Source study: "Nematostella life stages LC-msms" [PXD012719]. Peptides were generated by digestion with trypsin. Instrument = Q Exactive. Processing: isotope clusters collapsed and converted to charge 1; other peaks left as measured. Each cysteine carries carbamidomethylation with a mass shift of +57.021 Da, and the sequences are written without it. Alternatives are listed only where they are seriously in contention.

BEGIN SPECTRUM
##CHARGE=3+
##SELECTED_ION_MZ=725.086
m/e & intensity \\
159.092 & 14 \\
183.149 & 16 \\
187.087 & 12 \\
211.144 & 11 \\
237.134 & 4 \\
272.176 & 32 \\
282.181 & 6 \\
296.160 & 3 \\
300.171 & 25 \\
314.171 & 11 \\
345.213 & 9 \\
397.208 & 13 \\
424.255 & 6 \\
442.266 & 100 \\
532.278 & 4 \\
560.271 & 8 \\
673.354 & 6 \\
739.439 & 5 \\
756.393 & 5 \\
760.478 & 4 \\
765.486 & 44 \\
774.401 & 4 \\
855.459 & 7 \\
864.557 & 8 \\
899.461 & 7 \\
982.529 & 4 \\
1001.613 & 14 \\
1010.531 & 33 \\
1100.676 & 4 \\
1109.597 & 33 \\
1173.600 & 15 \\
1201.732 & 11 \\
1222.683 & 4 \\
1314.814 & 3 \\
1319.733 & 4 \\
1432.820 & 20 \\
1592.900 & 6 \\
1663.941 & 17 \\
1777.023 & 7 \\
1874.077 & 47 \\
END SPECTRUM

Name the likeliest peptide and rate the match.
IWPLADYITVHVPLIPPTK
Posterior probability: 99%

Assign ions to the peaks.
ion	m/z
imm(W)	159.092
internal PL-CO	183.149
internal PL	211.144
internal VH	237.134
a2	272.176
internal PLA	282.181
internal PPT	296.160
b2	300.171
y3	345.213
internal PLAD	397.208
y4-H2O	424.255
y4	442.266
internal PLADY	560.271
internal PLADYI	673.354
y13++	739.439
y7	765.486
y8	864.557
y9	1001.613
y10	1100.676
y11	1201.732
y12	1314.814
y14	1592.900
y15	1663.941
y16	1777.023
y17	1874.077

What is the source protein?
D-3-phosphoglycerate dehydrogenase (NEMVEDRAFT_v1g170150, A7SFV8), residues 196 to 214.

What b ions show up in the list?
b2.

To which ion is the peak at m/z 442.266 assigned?
m/z 442.266, ion y4, the last 4 residues (PPTK), charge 1+.

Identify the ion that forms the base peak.
The identity of the m/z 442.266 peak is y4: the last 4 residues (PPTK), charge 1+.